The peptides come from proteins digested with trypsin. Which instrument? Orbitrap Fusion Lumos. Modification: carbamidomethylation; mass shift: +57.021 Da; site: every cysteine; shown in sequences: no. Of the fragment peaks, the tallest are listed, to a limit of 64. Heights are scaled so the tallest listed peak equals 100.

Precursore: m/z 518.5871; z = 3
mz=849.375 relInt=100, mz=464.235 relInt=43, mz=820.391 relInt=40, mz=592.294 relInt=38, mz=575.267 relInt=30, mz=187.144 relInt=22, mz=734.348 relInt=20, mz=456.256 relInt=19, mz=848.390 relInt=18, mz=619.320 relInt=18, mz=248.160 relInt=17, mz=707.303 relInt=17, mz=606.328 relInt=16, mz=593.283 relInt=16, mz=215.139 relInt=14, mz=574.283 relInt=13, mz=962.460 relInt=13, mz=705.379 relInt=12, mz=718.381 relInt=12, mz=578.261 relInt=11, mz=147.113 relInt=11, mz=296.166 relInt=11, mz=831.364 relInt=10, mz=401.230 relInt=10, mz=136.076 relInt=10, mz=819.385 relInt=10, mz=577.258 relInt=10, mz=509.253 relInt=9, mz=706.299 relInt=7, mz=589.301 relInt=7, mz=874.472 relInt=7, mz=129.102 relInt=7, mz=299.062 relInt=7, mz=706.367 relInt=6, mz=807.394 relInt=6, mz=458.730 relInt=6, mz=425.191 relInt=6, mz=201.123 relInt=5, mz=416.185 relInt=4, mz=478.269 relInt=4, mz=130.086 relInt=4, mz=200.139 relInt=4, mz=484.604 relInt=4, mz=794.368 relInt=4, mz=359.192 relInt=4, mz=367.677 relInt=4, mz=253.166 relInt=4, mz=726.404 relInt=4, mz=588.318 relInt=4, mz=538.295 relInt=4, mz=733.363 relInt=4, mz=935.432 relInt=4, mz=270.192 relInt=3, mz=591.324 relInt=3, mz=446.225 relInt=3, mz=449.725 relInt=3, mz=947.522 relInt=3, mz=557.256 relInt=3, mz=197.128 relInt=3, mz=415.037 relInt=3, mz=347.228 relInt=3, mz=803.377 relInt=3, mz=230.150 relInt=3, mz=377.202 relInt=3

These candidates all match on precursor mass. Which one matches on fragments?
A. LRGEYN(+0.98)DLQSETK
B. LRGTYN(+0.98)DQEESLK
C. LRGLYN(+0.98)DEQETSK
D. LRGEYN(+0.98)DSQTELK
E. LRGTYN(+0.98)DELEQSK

Answer: A

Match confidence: firm, 99%
Ions assigned: y1 = 147.113, y2 = 248.160, y3 = 377.202, y4 = 464.235, y5 = 592.294, y6 = 705.379, y8 = 935.432, b2 = 270.192, b4 = 456.256, b5 = 619.320, b6 = 734.348, b6^2 = 367.677, b7 = 849.375, b7^2 = 425.191, b8 = 962.460, y1-H2O = 129.102, y1-NH3 = 130.086, y2-H2O = 230.150, y3-H2O = 359.192, y4-H2O = 446.225, y5-H2O = 574.283, y5-NH3 = 575.267, y7-NH3 = 803.377, b2-NH3 = 253.166, b7-H2O = 831.364, b7-H2O^2 = 416.185, a5 = 591.324, imm. Y = 136.076